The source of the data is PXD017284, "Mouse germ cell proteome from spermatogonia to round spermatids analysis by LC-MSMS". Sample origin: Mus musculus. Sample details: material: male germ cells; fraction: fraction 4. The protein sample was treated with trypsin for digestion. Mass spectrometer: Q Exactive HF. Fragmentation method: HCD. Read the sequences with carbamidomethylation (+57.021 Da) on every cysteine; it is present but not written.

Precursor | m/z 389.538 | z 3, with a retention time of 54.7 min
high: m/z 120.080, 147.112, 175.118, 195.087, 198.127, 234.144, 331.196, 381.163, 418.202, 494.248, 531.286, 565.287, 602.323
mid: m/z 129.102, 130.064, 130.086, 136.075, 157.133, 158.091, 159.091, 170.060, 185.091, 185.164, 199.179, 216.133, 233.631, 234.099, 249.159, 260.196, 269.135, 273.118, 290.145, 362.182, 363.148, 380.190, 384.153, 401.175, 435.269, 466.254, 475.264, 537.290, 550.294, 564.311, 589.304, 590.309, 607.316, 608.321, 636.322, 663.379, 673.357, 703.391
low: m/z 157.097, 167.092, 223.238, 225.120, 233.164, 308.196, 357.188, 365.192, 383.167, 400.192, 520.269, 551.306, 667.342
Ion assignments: 175.118 (y(1) +R) | 290.145 (y(2) +D) | 418.202 (y(3) +Q) | 531.286 (y(4) +L) | 602.323 (y(5) +A) | 673.357 (y(6) +A) | 195.087 (b(2) +HG) | 381.163 (b(3) +W) | 494.248 (b(4) +L) | 565.287 (b(5) +A) | 636.322 (b(6) +A) | 158.091 (y(1)-NH3) | 273.118 (y(2)-NH3) | 400.192 (y(3)-H2O) | 401.175 (y(3)-NH3) | 167.092 (a(2)) | 466.254 (a(4)) | 537.290 (a(5)) | 357.188 (GWL internal) | 159.091 (immonium W)
Shortlist:
  HGWLAALQDR (high, 99%)
PTMs: none
Share of listed intensity explained: 49%
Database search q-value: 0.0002
Source protein: Nurim (Nrm, Q8VC65)
Residues: 48-57
Taxon: Mus musculus
Measured neutral mass: 1165.592 Da
Residues the ladder does not order: H1-G2